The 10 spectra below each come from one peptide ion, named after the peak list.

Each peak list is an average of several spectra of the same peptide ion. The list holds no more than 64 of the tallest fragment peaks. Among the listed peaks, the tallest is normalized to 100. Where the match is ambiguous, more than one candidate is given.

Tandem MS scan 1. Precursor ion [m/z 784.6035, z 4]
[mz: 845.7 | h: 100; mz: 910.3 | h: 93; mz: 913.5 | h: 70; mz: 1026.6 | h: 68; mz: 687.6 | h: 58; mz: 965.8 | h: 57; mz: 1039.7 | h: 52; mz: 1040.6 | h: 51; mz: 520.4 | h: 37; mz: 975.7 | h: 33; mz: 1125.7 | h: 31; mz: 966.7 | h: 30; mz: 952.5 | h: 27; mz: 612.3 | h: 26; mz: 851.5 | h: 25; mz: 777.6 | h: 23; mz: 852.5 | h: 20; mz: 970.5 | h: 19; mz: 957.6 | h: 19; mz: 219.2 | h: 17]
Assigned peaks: y7 at 913.5, y8 at 1026.6, y9 at 1125.7, y11(2+) at 687.6, y14(2+) at 845.7, y15(2+) at 910.3, b6 at 612.3, b10 at 970.5, b9-H2O at 851.5, b10-H2O at 952.5
ID: DGSSHQGTVTSMEENSDTFVLHSEQERK
Reliability: good, 90%
Explained intensity: 60% | Residues the ladder does not order: D1-Q6, G7-T10, S11-E13, N15-D17, T18-F19, H22-K28

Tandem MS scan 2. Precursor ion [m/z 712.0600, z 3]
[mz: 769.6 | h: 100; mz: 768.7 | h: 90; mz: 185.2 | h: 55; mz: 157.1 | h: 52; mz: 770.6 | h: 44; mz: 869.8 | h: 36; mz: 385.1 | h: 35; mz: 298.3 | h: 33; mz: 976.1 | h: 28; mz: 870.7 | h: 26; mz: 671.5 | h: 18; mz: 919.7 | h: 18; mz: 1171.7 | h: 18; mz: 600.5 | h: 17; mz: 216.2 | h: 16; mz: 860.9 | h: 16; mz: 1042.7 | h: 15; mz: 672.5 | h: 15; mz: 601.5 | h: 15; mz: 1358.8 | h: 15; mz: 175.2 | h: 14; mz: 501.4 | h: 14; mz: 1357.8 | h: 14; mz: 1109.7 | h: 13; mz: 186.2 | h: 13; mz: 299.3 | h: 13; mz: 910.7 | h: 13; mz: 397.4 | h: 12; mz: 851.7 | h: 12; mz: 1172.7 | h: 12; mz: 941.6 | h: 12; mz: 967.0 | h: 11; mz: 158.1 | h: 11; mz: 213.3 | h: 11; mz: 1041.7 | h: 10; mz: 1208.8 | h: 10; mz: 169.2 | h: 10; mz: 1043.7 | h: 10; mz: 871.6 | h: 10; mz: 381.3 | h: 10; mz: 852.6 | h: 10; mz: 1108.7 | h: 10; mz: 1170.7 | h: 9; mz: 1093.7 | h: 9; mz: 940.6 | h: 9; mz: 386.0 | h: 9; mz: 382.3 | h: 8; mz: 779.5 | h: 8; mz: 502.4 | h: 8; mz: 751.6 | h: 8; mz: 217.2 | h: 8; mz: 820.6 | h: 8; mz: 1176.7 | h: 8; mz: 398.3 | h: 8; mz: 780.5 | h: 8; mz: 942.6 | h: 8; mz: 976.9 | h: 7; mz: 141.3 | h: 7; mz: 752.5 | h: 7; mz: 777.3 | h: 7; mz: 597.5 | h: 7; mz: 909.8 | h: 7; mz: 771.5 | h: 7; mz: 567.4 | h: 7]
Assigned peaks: y1 at 175.2, y6 at 672.5, y7 at 769.6, y8 at 870.7, y9 at 941.6, y10 at 1042.7, y11 at 1171.7, y12 at 1357.8, y16(2+) at 869.8, b2 at 185.2, b3 at 298.3, b4 at 397.4, b11(2+) at 597.5, y7-H2O at 751.6, y1-H2O or a2 at 157.1, y7 M+1 at 770.6, y8 M+1 at 871.6, y9 M+1 at 942.6, y10 M+1 at 1043.7, y11 M+1 at 1172.7
ID: AILVVSGHWETATPAVN(+0.98)VIR
Reliability: firm, 99%
Explained intensity: 46% | Residues the ladder does not order: A1-I2, V5-H8, A15-I19

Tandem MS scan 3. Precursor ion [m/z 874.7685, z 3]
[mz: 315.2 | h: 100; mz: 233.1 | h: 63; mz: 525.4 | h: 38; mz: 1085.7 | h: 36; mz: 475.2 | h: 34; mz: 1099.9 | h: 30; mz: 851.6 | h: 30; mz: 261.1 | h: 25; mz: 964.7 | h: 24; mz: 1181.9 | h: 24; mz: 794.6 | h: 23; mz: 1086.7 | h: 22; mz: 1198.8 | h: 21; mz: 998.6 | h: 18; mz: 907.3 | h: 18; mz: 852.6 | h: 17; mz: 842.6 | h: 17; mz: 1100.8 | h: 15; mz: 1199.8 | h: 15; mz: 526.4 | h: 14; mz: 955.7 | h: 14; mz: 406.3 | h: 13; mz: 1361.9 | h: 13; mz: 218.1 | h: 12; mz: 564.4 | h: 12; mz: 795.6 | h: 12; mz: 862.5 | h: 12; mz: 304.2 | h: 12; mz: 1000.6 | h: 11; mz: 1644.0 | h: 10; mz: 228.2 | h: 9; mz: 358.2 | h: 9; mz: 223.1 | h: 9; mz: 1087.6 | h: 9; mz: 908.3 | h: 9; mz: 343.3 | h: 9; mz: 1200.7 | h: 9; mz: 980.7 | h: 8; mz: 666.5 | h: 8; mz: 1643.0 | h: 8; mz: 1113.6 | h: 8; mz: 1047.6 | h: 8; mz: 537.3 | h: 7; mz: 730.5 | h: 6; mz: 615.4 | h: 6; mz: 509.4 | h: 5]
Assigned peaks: y2 at 218.1, y3 at 315.2, y5 at 525.4, y8 at 794.6, y9 at 851.6, y10 at 998.6, y11 at 1085.7, y12 at 1198.8, y13 at 1361.9, y16 at 1643.0, y18(2+) at 907.3, y19(2+) at 964.7, y22(2+) at 1099.9, y23(2+) at 1181.9, b2 at 261.1, y19-H2O(2+) at 955.7, y21-H2O(2+) at 1047.6, b5-H2O at 564.4, a2 at 233.1, y5 M+1 at 526.4, y8 M+1 at 795.6, y9 M+1 at 852.6, y11 M+1 at 1086.7, y12 M+1 at 1199.8, y16 M+1 at 1644.0
ID: EMYSALN(+0.98)AVSGHYISFGPTAPIPAK
Reliability: firm, 99%
Explained intensity: 73% | Residues the ladder does not order: E1-M2, S4-L6, A8-V9, S10-H12, P18-A20, P21-I22, A24-K25

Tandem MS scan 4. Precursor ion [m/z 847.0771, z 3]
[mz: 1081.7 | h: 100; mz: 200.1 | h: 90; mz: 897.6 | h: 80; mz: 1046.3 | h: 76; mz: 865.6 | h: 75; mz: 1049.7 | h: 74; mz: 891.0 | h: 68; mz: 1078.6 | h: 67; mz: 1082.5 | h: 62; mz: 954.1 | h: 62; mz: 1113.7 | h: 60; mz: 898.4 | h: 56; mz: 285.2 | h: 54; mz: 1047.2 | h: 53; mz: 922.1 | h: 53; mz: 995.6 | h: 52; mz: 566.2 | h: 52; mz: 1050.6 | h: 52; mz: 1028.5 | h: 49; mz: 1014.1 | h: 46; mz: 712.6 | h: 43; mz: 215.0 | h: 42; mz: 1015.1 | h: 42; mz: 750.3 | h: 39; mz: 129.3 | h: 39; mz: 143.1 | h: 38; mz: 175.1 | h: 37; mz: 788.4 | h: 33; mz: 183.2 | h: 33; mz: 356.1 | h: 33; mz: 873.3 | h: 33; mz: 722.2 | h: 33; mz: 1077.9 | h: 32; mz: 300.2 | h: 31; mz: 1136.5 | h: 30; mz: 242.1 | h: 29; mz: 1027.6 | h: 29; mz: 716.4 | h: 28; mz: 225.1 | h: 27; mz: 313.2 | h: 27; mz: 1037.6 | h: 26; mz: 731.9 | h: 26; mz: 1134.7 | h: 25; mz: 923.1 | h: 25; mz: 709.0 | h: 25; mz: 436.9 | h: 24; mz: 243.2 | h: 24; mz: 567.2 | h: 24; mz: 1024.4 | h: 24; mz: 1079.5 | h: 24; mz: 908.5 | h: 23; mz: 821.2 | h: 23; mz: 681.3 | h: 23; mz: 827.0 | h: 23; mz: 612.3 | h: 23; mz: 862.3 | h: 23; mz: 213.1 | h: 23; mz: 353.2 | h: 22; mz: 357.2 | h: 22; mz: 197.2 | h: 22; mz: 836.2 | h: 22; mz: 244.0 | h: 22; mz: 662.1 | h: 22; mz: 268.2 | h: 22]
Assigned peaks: y1 at 175.1, y4 at 566.2, y5 at 681.3, y8 at 1024.4, y13(2+) at 827.0, y14(2+) at 862.3, y17(2+) at 1028.5, y18(2+) at 1078.6, b2 at 143.1, b3 at 200.1, b4 at 313.2, b17(2+) at 873.3, y4 M+1 at 567.2
ID: AAGLATM(+15.99)IAAM(+15.99)RPDIDN(+0.98)IDEYVR
Reliability: firm, 99%
Explained intensity: 20% | Residues the ladder does not order: M7-A9, M11-I15, D16-N17, E20-V22

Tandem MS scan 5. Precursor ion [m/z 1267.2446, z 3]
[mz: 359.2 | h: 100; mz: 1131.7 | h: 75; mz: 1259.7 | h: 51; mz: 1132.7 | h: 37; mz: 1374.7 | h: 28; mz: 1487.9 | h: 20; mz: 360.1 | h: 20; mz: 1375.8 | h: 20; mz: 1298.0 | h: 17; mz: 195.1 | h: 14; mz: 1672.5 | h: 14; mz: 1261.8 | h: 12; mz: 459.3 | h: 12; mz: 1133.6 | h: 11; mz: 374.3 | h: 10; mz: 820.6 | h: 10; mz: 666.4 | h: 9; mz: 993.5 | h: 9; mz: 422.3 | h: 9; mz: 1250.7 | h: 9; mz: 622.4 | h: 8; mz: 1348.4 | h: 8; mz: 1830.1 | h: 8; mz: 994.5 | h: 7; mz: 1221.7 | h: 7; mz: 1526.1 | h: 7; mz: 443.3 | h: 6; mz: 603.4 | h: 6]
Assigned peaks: y3 at 374.3, y11 at 1131.7, y13 at 1259.7, y14 at 1374.7, y15 at 1487.9, y18 at 1830.1, y24(2+) at 1298.0, y28(2+) at 1526.1, b3 at 359.2, b5-H2O at 603.4, b3 M+1 at 360.1, y11 M+1 at 1132.7, y14 M+1 at 1375.8
ID: DNEVYEEDLVDYEEEVENVIDGAPTNGSSDVVKK
Reliability: good, 90%
Explained intensity: 73% | Residues the ladder does not order: D1-E3, V4-E6, E7-V10, D11-V16, E17-V19, G22-A23, P24-V31, V32-K34

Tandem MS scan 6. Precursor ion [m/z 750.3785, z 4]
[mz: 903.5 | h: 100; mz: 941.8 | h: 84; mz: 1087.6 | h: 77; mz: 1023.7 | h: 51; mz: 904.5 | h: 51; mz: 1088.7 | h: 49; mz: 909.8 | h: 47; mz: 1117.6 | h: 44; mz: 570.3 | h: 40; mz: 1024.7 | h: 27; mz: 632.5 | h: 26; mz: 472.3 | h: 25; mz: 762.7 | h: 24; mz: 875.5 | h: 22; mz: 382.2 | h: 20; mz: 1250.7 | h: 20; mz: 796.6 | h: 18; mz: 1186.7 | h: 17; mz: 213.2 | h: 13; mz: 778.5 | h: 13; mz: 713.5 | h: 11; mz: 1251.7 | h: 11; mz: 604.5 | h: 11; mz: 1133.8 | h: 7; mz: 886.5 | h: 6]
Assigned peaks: y9 at 1087.6, y10 at 1250.7, y16(2+) at 941.8, b5 at 570.3, b7 at 903.5, b9 at 1117.6, b3-H2O at 382.2, b7-NH3 at 886.5, b7 M+1 at 904.5, y9 M+1 at 1088.7, y10 M+1 at 1251.7
ID: DFHIGWFVDPLINGHYPQIM(+15.99)QDLVK
Reliability: good, 90%
Explained intensity: 62% | Residues the ladder does not order: D1-G5, W6-F7, V8-D9, P10-H15, P17-K25

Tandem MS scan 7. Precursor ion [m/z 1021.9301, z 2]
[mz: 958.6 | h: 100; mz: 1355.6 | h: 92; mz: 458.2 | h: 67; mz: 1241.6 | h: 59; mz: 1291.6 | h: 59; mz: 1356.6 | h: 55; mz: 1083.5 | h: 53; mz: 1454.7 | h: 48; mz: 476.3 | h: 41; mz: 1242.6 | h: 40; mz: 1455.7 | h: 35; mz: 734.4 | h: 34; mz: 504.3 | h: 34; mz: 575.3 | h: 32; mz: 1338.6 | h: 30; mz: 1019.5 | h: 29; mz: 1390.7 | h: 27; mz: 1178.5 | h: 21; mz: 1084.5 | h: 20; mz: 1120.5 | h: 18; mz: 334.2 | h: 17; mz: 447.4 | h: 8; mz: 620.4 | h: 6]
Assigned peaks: y4 at 504.3, y6 at 734.4, y9 at 1083.5, y11 at 1241.6, y12 at 1355.6, y13 at 1454.7, b5 at 458.2, y12-NH3 at 1338.6, b13-H2O at 1291.6, a11 at 1019.5, y9 M+1 at 1084.5, y11 M+1 at 1242.6, y12 M+1 at 1356.6, y13 M+1 at 1455.7
ID: AAIDSMVNGTSM(+15.99)DDDDIEK
Reliability: good, 90%
Explained intensity: 71% | Residues the ladder does not order: A1-S5, G9-T10, S11-D13, D16-K19

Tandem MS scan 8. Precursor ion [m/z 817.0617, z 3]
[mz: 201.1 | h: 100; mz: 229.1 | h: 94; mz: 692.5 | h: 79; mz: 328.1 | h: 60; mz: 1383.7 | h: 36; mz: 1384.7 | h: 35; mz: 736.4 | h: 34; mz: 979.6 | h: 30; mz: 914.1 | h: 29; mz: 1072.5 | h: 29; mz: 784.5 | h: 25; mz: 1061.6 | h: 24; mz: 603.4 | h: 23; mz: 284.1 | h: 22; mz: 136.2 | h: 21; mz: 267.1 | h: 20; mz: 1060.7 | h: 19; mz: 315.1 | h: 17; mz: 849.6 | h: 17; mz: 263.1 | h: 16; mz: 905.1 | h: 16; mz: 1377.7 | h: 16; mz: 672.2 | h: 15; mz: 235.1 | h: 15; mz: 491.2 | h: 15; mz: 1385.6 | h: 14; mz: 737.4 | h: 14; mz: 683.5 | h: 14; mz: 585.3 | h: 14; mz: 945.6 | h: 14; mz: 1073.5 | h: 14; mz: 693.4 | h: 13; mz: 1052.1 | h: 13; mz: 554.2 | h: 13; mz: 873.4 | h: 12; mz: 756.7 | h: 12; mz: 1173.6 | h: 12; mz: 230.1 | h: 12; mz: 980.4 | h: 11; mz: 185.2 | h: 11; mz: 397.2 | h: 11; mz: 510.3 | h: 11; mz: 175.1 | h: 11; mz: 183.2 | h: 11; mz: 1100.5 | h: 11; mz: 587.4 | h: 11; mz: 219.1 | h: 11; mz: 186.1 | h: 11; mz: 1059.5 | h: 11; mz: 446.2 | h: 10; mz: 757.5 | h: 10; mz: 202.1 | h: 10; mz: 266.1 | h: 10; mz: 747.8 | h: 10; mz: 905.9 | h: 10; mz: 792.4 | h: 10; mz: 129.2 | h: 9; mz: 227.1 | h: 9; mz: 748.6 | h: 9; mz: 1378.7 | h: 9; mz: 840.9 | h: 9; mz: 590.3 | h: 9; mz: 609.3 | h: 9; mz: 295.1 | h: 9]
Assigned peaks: y2 at 284.1, y3 at 397.2, y4 at 510.3, y6 at 736.4, y7 at 873.4, y9 at 1059.5, y10 at 1173.6, y10(2+) at 587.4, y12 at 1383.7, y12(2+) at 692.5, y14(2+) at 792.4, y18(2+) at 1061.6, b2 at 229.1, b3 at 328.1, b4 at 491.2, y2-H2O at 266.1, y2-NH3 at 267.1, y12-H2O(2+) at 683.5, y15-H2O(2+) at 840.9, a2 at 201.1, Y immonium at 136.2, y6 M+1 at 737.4, y12 M+1 at 1384.7
ID: DIVYMEN(+0.98)AEPINGEHPEILHK
Reliability: good, 95%
Explained intensity: 54% | Residues the ladder does not order: D1-I2, M5-N7, A8-E9, P10-I11, G13-E14, P16-E17, H20-K21

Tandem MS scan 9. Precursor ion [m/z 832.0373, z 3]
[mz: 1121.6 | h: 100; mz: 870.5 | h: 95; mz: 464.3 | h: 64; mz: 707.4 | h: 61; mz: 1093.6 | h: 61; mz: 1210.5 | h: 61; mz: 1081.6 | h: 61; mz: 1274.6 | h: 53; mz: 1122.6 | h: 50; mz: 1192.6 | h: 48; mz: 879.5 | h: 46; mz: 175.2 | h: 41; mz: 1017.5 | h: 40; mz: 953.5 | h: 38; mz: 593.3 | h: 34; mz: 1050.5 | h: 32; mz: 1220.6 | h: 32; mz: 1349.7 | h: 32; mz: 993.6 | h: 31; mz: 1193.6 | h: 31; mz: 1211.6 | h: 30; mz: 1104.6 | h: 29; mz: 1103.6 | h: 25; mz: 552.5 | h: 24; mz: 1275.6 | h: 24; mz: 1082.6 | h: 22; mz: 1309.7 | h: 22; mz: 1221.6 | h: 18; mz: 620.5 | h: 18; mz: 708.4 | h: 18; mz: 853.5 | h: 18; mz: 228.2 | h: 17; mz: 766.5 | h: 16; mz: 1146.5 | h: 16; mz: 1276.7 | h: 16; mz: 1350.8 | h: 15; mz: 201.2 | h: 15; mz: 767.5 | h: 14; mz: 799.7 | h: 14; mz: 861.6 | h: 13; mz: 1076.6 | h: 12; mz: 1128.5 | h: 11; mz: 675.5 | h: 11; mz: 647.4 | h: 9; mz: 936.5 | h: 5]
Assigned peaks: y1 at 175.2, y4 at 464.3, y5 at 593.3, y6 at 707.4, y7 at 870.5, y8 at 1017.5, y10 at 1274.6, b6 at 766.5, b7 at 879.5, b8 at 993.6, b9 at 1050.5, b10 at 1121.6, b11 at 1220.6, b12 at 1349.7, b12(2+) at 675.5, b18(2+) at 1081.6, y9-NH3 at 1128.5, b5-H2O at 647.4, b7-H2O at 861.6, b10-H2O at 1103.6, b10-NH3 at 1104.6, b10-H2O(2+) at 552.5, y6 M+1 at 708.4, b10 M+1 at 1122.6, b11 M+1 at 1221.6, y10 M+1 at 1275.6, b12 M+1 at 1350.8
ID: EYRDTTLNGAVEQM(+15.99)YNEMASR
Reliability: firm, 99%
Explained intensity: 68% | Residues the ladder does not order: E1-T6, A19-S20

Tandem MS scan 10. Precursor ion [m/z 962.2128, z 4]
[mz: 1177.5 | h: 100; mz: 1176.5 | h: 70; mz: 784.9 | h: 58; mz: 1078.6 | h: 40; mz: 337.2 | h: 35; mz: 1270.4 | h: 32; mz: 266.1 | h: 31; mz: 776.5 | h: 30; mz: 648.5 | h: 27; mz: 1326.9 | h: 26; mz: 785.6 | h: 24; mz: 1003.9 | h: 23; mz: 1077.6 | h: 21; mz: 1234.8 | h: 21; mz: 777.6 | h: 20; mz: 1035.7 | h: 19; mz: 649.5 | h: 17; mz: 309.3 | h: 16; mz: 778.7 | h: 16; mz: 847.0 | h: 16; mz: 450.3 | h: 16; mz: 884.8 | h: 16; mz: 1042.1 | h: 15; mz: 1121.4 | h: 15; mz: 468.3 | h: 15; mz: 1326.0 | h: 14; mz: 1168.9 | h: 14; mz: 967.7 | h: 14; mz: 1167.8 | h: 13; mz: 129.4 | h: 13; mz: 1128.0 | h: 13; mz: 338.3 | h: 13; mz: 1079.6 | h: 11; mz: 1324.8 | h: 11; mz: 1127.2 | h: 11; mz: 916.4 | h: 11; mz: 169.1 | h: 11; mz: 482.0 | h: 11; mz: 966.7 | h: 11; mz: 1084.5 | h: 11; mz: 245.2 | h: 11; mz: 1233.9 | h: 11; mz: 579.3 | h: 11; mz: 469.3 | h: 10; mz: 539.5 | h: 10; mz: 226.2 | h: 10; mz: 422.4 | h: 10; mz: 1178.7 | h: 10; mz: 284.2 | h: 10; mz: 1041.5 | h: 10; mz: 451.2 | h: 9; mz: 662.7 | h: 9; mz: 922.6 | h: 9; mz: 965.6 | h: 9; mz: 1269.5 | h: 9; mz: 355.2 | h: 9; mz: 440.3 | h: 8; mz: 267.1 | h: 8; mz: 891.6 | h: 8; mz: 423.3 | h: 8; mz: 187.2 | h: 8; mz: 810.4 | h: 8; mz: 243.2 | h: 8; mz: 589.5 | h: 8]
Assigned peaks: y9 at 1078.6, y10 at 1177.5, y10(2+) at 589.5, y11 at 1324.8, y18(2+) at 1035.7, y20(2+) at 1128.0, y21(2+) at 1176.5, y21(3+) at 784.9, y23(3+) at 847.0, y24(3+) at 884.8, y28(3+) at 1041.5, y30(3+) at 1127.2, b2 at 187.2, b3 at 284.2, b4 at 355.2, b5 at 468.3, b2-H2O at 169.1, b3-H2O at 266.1, b4-H2O at 337.2, b5-H2O at 450.3, b6-H2O at 579.3, a5 at 440.3, a8 at 810.4, y9 M+1 at 1079.6
ID: EGPALEQLDELLADPANHGAFDFAFVDADKPN(+0.98)YVR
Reliability: firm, 98%
Explained intensity: 49% | Residues the ladder does not order: E1-G2, E6-Q7, L8-L11, A13-D14, A16-N17, H18-A24, D27-R35

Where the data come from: The sample was taken from Zea mays. For these spectra the fragmentation method was HCD. Fragment tolerance: 0.5 m/z.